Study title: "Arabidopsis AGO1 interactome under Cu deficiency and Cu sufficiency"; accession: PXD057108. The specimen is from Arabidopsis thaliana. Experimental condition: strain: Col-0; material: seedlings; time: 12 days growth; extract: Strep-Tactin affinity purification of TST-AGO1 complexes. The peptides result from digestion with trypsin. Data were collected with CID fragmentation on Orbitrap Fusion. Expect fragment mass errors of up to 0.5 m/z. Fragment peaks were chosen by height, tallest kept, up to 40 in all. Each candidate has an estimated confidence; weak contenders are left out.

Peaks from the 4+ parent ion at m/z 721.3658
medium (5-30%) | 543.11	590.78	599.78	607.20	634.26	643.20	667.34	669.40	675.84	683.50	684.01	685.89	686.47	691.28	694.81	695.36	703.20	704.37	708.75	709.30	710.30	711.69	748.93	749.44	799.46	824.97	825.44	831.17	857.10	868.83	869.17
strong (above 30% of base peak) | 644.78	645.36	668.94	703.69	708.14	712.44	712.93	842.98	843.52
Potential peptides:
* DYNSDQKFSISTYSASGVALTSTALKK, fairly confident, 90%
Calculated monoisotopic mass: 2881.4345 Da | Precursor mass error: -0.2 ppm | Explained intensity: 13% | Precursor neutral mass: 2881.434 Da
Labelled peaks:
* 667.34 = y14++
* 748.93 = y15++
* 799.46 = y16++
* 842.98 = y17++